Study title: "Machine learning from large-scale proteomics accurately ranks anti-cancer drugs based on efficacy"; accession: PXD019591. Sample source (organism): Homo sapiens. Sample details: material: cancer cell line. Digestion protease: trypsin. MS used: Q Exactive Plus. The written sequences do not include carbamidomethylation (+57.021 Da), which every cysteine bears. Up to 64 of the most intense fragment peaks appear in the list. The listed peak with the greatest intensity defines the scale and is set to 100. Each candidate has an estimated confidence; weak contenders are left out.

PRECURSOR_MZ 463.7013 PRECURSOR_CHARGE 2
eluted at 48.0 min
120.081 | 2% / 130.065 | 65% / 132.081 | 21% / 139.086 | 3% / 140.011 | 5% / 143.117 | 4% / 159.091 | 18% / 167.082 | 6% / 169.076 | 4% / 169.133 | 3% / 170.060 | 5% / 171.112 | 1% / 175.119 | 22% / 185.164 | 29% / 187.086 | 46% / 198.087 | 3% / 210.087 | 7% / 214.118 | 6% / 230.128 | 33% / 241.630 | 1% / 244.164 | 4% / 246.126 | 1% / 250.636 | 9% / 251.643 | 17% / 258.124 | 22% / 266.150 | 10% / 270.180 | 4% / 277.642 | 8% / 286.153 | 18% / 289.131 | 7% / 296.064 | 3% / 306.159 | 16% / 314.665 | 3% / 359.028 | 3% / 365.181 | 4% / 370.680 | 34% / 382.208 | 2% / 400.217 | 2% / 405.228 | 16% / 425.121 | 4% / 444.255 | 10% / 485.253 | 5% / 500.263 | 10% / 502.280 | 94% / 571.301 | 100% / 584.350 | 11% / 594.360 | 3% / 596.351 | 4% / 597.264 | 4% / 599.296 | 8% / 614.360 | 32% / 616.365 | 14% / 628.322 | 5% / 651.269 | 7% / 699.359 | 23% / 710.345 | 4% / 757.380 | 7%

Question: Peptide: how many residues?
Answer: 7 residues long.

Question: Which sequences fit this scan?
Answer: AWS[Phospho]PVMR
Match confidence: 0.99

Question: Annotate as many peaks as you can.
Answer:
571.301  y(5)-H3PO4
502.280  y(4)
230.128  a(2)
258.124  b(2)
175.119  y(1)
286.153  y(5)-H3PO4^2
159.091  imm. W
251.643  y(4)^2
306.159  y(2)
405.228  y(3)
757.380  y(6)-H3PO4
289.131  y(2)-NH3
651.269  y(5)-H2O
485.253  y(4)-NH3
425.121  b(3)

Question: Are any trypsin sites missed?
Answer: Missed cleavages: none.

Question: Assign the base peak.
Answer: The annotation at m/z 571.301 is y(5)-H3PO4, which stands for the last 5 residues (SPVMR), charge 1+ after loss of phosphoric acid.